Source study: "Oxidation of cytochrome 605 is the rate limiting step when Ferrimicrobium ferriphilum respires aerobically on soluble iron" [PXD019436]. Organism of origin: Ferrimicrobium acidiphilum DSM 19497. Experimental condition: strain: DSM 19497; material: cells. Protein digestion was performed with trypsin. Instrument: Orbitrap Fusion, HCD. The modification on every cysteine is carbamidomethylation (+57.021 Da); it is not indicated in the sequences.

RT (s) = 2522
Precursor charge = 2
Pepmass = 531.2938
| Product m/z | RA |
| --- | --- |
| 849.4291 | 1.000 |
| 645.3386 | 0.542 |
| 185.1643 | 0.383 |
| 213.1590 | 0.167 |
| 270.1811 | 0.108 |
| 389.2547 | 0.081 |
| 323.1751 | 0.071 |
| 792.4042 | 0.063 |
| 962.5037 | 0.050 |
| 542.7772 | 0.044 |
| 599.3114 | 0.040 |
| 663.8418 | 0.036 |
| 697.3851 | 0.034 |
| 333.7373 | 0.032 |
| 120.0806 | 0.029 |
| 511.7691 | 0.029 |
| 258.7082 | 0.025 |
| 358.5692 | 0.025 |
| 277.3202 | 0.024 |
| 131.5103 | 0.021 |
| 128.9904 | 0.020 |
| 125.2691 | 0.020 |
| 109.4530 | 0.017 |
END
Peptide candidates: {"VIGFPMLER": "99%"}
Mods: none
Calculated monoisotopic mass: 1060.5739 Da
Precursor error: -0.8 ppm
Precursor neutral mass: 1060.573 Da
Order taken from the database: P5-M6, L7-R9
Peak identities:
Imm-F: 120.0806
a2+: 185.1643
b2+: 213.1590
b3+: 270.1811
y5++: 323.1751
b6+: 645.3386
y6+: 792.4042
y7+: 849.4291
y8+: 962.5037